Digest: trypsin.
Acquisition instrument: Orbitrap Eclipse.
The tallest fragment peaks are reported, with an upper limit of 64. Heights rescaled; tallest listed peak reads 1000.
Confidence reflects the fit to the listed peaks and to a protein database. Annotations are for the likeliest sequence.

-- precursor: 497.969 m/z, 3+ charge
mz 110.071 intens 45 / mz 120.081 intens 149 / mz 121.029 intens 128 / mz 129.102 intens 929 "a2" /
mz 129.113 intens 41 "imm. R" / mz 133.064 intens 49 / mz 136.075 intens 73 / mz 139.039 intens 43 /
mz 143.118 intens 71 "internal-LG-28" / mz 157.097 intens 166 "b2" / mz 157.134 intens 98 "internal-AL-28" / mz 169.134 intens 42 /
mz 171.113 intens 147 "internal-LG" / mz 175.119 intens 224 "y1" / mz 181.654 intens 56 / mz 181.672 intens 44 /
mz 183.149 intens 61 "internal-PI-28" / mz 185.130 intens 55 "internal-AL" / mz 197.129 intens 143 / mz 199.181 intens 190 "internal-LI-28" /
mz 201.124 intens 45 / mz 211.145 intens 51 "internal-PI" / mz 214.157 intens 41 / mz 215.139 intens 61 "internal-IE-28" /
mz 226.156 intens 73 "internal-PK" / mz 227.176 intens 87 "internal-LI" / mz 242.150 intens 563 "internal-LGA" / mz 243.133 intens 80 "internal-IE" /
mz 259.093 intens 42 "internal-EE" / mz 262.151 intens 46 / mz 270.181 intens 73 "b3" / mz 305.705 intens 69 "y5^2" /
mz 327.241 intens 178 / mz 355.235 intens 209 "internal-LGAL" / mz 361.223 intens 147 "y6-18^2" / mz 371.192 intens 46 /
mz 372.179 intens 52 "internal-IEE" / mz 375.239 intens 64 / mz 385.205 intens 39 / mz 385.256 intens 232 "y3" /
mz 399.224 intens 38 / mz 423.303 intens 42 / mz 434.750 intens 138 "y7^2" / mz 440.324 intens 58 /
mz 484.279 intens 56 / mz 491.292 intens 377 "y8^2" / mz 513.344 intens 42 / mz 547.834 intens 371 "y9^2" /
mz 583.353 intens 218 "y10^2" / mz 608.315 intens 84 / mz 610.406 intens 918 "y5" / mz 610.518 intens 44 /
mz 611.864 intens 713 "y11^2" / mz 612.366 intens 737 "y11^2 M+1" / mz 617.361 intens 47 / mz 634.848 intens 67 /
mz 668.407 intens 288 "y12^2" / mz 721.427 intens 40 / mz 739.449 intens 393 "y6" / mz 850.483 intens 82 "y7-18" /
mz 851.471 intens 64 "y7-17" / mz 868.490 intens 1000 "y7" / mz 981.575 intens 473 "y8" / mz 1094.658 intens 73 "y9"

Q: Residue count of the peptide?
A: Number of residues: 14.

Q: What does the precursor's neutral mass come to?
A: 1490.885 Da, which is the difference m/z − 1.00728 multiplied by 3.

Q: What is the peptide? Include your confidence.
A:
1. GVLGALIEEPKPIR (99%)

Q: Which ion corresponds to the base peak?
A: m/z 868.490 is y7: the last 7 residues (EEPKPIR), charge 1+.

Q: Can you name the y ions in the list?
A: y1, y3, y5, y6, y7, y8, y9, y10, y11 and y12.

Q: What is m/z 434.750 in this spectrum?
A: What appears at m/z 434.750 is y7^2, namely the last 7 residues (EEPKPIR), charge 2+.

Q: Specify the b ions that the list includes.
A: b2 and b3.